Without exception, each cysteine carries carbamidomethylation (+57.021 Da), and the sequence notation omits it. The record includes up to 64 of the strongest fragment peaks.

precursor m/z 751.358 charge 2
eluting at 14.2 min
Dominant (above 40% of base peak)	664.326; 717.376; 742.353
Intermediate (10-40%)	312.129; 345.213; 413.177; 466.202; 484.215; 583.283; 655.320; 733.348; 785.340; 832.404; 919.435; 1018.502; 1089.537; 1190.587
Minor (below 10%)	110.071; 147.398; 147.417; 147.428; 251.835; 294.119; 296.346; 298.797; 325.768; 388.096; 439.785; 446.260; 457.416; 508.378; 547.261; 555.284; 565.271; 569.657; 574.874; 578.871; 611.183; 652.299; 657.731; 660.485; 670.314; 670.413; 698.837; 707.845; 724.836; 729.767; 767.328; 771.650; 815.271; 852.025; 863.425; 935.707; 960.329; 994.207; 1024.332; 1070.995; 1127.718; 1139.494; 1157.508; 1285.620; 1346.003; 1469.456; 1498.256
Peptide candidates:
1. SSHTAVSDPSSTPTK 99%
Monoisotopic mass: 1500.7056 Da
Matched intensity: 80%
Bonds covered: 10 of 14
Order taken from the database: P9-S11, P13-K15
Explained peaks: 345.213 = y3, 446.260 = y4, 717.376 = y7, 832.404 = y8, 919.435 = y9, 1018.502 = y10, 1089.537 = y11, 1190.587 = y12, 664.326 = y13^2, 707.845 = y14^2, 312.129 = b3, 413.177 = b4, 484.215 = b5, 583.283 = b6, 670.314 = b7, 785.340 = b8, 1157.508 = b12, 655.320 = y13-H2O^2, 698.837 = y14-H2O^2, 294.119 = b3-H2O, 466.202 = b5-H2O, 565.271 = b6-H2O, 652.299 = b7-H2O, 767.328 = b8-H2O, 1139.494 = b12-H2O, 555.284 = a6, 742.353 = parent-H2O^2, 110.071 = immonium H

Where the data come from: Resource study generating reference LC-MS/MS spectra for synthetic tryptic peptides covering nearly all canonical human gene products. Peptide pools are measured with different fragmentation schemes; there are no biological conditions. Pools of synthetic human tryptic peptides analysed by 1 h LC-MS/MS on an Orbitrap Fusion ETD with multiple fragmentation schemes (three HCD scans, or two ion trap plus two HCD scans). Sample conditions: run type: standard. The spectra were recorded with HCD fragmentation. Material: synthetic peptides.